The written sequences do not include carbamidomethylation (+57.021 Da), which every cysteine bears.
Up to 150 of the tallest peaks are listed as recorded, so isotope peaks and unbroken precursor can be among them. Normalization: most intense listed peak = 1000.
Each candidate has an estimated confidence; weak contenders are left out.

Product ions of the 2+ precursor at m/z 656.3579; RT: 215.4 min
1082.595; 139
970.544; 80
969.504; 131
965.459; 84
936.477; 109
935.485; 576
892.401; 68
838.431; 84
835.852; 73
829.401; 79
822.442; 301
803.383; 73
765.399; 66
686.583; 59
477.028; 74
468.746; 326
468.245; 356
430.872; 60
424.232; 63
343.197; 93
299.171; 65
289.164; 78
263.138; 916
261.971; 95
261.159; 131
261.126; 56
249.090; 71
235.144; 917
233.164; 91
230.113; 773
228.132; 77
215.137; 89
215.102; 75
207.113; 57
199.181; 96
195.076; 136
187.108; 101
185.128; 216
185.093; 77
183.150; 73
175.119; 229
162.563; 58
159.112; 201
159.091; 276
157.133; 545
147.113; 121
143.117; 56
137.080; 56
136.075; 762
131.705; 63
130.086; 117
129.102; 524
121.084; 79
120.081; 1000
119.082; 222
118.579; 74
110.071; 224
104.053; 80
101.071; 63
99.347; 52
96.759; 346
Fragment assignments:
101.071: imm. Q
120.081: imm. F
121.084: imm. F M+1
136.075: imm. Y
137.080: imm. Y M+1
175.119: y1
230.113: b2
289.164: y2
343.197: b3
822.442: y7
969.504: y8
1082.595: y9
Proposed sequence: TQLFTGVLYNR
Confidence in the match: 99%
Modified residues: none
Molecular formula: C60H94N16O17
Calculated monoisotopic mass: 1310.6983 Da
Error: +2.3 ppm
Intensity explained: 30%
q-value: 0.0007
Protein match: Alpha-mannosidase (TRIADDRAFT_63890, B3RW05)
Stretches of unproven order: T1-Q2, T5-Y9

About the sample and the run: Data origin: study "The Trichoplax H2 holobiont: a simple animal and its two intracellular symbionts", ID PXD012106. Source species: Trichoplax sp. H2. The sample: material: whole animals. The digestion used trypsin. Fragmentation by HCD; spectra measured on Q Exactive.